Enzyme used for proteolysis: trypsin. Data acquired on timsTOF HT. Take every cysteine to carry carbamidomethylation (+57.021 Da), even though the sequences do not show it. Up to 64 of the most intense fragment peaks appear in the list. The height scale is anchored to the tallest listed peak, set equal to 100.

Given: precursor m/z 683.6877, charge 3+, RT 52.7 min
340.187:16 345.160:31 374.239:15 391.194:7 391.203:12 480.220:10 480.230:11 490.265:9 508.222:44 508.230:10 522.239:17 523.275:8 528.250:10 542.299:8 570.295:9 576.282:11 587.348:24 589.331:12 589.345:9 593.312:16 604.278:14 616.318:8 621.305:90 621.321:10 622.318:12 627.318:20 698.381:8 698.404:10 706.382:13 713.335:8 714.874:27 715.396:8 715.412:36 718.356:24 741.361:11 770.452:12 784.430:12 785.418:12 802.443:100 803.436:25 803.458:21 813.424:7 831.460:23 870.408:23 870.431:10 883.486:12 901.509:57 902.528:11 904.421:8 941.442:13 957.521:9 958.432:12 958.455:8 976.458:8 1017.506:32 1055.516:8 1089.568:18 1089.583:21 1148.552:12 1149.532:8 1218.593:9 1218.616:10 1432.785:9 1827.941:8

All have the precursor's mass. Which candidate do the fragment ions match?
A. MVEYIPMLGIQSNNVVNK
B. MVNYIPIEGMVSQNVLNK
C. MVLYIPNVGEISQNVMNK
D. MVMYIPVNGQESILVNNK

B, sequence MVNYIPIEGMVSQNVLNK. Matched ions (b and y): 0 for A, 14 for B, 2 for C and 2 for D.

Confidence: 0.99
Ions assigned:
374.239	y3
587.348	y5
715.412	y6
802.443	y7
901.509	y8
1089.568	y10
1218.616	y11
714.874	y13^2
345.160	b3
508.222	b4
621.305	b5
718.356	b6
1017.506	b9
1148.552	b10
698.381	y6-NH3
784.430	y7-H2O
785.418	y7-NH3
883.486	y8-H2O
604.278	b5-NH3
813.424	b7-H2O
480.230	a4
593.312	a5
340.187	int. PIE
391.194	int. NYI
490.265	int. VNYI
528.250	int. PIEGM
627.318	int. PIEGMV